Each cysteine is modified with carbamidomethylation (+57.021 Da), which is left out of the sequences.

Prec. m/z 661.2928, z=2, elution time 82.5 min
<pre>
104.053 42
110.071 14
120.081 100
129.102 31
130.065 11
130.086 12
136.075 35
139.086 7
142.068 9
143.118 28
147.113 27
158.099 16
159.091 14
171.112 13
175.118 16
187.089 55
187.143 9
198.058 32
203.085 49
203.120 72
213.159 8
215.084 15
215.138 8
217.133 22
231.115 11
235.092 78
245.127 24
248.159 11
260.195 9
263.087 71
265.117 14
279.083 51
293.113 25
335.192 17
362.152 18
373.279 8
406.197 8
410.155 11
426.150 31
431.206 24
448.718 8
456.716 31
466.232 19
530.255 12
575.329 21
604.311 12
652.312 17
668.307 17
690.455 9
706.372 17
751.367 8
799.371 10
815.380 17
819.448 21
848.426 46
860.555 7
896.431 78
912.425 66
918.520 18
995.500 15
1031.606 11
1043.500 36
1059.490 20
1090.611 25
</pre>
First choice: MM(ox)FPFWMSTK, probability 0.50; else M(ox)MFPFWMSTK, probability 0.40
Too few site-determining ions to place the modification firmly.
Source protein: Uncharacterized protein (A0A7M7TCF4)
Protein positions: 257-266
Organism: Nasonia vitripennis
Peak assignments, taking the likeliest candidate: y1 = 147.113, y2 = 248.159, y3 = 335.192, y4 = 466.232, y5 = 652.312, y7 = 896.431, y7^2 = 448.718, y8 = 1043.500, b2 = 279.083, b3 = 426.150, y1-H2O = 129.102, y1-NH3 = 130.086, b2-CH4SO = 215.084, b3-CH4SO = 362.152, internal PFW = 431.206, immonium M = 104.053, immonium F = 120.081, immonium W = 159.091

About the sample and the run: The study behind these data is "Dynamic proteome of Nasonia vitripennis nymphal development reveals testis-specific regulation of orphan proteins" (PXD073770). Sample species: Nasonia vitripennis. Cleaved with trypsin. Instrument | Q Exactive HF.